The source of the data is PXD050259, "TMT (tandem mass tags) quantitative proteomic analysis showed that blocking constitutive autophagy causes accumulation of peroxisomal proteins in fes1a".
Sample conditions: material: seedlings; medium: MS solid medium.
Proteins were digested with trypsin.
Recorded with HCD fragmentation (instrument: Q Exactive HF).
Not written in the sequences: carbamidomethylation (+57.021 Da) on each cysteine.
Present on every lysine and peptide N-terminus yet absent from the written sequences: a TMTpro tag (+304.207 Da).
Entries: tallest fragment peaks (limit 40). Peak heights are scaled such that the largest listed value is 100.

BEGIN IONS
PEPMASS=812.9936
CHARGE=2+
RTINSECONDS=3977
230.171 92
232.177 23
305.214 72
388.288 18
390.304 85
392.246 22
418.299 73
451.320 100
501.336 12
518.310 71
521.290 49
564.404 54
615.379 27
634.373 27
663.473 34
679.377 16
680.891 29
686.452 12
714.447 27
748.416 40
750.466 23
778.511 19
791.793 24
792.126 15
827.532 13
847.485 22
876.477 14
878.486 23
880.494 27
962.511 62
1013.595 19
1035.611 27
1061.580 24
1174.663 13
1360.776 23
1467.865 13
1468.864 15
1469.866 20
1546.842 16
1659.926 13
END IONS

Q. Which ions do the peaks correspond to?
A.
451.32: y1
564.40: y2
663.47: y3
392.25: b1
521.29: b2
634.37: b3
748.42: b4
847.49: b5
962.51: b6
1061.58: b7
1174.66: b8
305.21: tag ion

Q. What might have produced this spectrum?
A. {"SEINVDVLK": 0.99}
Apparently also in the isolation window: IM[Oxidation]NVLGEPIDERGEIK (3+, m/z 813.13): b3 679.38, y4 750.47, y6 1035.61, y9 1360.78, y11 1546.84, y12 1659.93